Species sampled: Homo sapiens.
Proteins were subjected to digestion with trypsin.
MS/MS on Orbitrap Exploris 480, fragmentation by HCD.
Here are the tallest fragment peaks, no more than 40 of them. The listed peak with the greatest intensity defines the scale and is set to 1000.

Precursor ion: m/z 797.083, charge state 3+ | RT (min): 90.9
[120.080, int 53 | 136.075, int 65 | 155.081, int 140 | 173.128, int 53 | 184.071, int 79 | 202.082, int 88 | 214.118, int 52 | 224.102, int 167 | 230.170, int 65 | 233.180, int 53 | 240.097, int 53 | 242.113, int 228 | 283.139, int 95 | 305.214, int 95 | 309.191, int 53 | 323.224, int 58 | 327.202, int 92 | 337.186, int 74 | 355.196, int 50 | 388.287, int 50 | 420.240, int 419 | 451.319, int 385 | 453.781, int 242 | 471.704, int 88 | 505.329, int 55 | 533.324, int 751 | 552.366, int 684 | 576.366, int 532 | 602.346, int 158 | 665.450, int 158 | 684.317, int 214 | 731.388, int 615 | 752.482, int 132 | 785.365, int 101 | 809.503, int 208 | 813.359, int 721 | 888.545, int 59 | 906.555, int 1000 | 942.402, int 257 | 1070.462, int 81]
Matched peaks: 451.32 [y1 +K[TMTpro]], 552.37 [y2 +T], 665.45 [y3 +I], 752.48 [y4 +S], 809.50 [y5 +G], 906.56 [y6 +P], 453.78 [y6^2+], 420.24 [b1 +[TMTpro]-D], 533.32 [b2 +I], 684.32 [b3 +C[Trioxidation]], 813.36 [b4 +E], 942.40 [b5 +E], 1070.46 [b6 +Q], 888.55 [y6-H2O], 602.35 [y9-NH3^2+], 505.33 [a2], 785.37 [a4], 155.08 [int. PG], 184.07 [int. NS-H2O], 202.08 [int. NS], 214.12 [int. VN], 224.10 [int. PGS-H2O], 242.11 [int. PGS], 355.20 [int. SLPG], 305.21 [whole tag]
Candidates: {"[TMTpro]-DIC[Trioxidation]EEQVNSLPGSITK[TMTpro]": "high"}
Modified residues: a TMTpro tag on the N-terminus, trioxidation on C3 and a TMTpro tag on K16 | Calculated monoisotopic mass: 2388.2340 Da | Cleavages seen: 12 of 15 | Source protein: Complement C3 (C3, P01024)